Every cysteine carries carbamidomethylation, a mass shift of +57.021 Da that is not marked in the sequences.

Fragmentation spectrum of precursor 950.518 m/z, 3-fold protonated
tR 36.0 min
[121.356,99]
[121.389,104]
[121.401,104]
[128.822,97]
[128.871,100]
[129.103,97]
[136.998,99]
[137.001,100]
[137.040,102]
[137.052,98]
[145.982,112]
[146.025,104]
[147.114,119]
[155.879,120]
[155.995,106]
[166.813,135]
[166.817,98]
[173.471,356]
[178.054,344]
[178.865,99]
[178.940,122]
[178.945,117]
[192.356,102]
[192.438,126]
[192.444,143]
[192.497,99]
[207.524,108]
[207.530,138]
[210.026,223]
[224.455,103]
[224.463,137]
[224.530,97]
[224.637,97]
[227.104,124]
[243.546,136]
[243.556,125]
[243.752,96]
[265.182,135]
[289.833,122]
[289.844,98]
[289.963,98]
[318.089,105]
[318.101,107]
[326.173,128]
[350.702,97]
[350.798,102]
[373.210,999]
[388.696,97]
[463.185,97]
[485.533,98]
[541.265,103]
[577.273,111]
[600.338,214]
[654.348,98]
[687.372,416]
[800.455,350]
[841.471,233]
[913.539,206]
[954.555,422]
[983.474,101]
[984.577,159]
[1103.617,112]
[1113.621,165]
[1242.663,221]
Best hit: LKEIDEILPVESGAIEEAILSGGIPEK [90%]
Formula: C127H213N29O44
Calculated monoisotopic mass: 2848.5321 Da
Matched intensity: 39%
Cleavages seen: 11 of 26
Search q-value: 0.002
Measured neutral mass: 2848.532 Da
Explained peaks:
m/z 373.210: y3
m/z 954.555: b8
m/z 687.372: y7
m/z 800.455: y8
m/z 841.471: b7
m/z 1242.663: y12
m/z 600.338: y6
m/z 913.539: y9
m/z 1113.621: y11
m/z 984.577: y10
m/z 326.173: internal PVE
m/z 147.114: y1
m/z 541.265: internal PVESGA
m/z 129.103: y1-H2O

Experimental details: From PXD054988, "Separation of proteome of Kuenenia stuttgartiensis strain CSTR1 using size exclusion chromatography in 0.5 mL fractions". The sample was prepared from Candidatus Kuenenia stuttgartensis. Recorded for this sample: run type: fraction series; strain: CSTR1; material: cell extract; extract: size exclusion fraction F3 (0.5 mL); fraction: F3. Cleavage enzyme: trypsin. Data were collected with HCD fragmentation on Orbitrap Fusion.